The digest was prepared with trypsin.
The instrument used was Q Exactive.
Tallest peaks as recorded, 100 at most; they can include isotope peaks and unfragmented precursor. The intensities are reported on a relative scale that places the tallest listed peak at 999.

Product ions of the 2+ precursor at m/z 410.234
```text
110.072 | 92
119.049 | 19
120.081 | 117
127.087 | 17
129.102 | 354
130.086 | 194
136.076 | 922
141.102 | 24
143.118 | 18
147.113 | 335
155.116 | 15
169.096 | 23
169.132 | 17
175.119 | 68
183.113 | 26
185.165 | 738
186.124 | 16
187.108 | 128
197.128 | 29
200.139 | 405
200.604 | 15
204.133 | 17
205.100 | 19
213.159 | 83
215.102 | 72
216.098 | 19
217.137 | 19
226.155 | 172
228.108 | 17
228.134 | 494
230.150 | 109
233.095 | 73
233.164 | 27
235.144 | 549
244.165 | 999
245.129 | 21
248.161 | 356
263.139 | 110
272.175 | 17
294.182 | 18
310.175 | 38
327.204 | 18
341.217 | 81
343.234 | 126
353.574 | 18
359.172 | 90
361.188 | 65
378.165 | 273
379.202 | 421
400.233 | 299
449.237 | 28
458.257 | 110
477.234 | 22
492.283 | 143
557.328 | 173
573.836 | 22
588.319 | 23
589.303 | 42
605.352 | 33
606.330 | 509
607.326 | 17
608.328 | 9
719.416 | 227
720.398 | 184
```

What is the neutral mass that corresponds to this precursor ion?
The m/z less the proton mass (1.00728), all multiplied by 2, is 818.453 Da.

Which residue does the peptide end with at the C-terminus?
The residue is lysine (K).

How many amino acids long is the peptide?
7 residues in total.

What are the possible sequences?
VYVDVPK
Assignment confidence: 99%

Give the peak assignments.
mz,ion
147.113,y1+
244.165,y2+
343.234,y3+
458.257,y4+
557.328,y5+
720.398,y6+
263.139,b2+
477.234,b4+
129.102,y1-H2O+
130.086,y1-NH3+
226.155,y2-H2O+
245.129,b2-H2O+
235.144,a2+
449.237,a4+
378.165,internal YVD
136.076,imm Y
Likely interfering peptide: VINIMTK, 2+, precursor 409.74. Ions: b2+ 213.159, y2+ 248.161, b3+ 327.204, y3+ 379.202, y4+ 492.283, y5+ 606.330, y6+ 719.416